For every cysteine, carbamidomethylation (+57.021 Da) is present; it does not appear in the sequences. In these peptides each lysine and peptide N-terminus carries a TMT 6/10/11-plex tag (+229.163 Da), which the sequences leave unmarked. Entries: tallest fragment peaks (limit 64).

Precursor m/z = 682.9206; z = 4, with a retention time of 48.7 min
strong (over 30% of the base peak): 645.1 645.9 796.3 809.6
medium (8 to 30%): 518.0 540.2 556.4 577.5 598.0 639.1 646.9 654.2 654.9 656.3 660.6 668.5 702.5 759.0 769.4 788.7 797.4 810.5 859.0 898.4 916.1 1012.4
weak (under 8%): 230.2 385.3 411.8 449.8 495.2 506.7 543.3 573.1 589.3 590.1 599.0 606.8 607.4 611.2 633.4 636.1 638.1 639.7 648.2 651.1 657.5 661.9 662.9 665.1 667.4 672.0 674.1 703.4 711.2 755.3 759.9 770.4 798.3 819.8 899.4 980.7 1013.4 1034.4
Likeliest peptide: IAELLENVTLIHKPVSLQPR (prob. 99%)
PTMs: only the fixed ones | Chemical formula: C119[13C]8H216N30[15N]2O33 | Calculated monoisotopic mass: 2727.6417 Da | Mass error: +4.3 ppm | Cleavages seen: 10 of 19 | From protein: Ubiquitin carboxyl-terminal hydrolase 10 (USP10, Q14694) | Location: 396-415 | Taxon: Homo sapiens | Precursor neutral mass: 2727.653 Da
Peak identities: y4-H2O 495.2; y12^3+ 540.2; b3 543.3; b8^2+ 556.4; y8^2+ 577.5; b13^3+ 645.1; y15^3+ or b10-H2O^2+ 654.2; b4 656.3; b4 M+1 657.5; y10^2+ 702.5; y11^2+ 759.0; b5 769.4; b5 M+1 770.4; b12^2+ 788.7; y7 796.3; y7 M+1 797.4; y12^2+ 809.6; y13^2+ 859.0; b6 898.4; b6 M+1 899.4; y14^2+ 916.1; y15^2+ 980.7; b7 1012.4; b7 M+1 1013.4

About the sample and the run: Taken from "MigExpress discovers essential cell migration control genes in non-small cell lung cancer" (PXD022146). Biological source: Homo sapiens. Sample details: material: cultured cells (cell lysate); medium: RPMI with 10% FBS. The protease used was trypsin. Fragment spectra were generated by CID and measured on Orbitrap Fusion Lumos. Fragment tolerance: 0.5 m/z.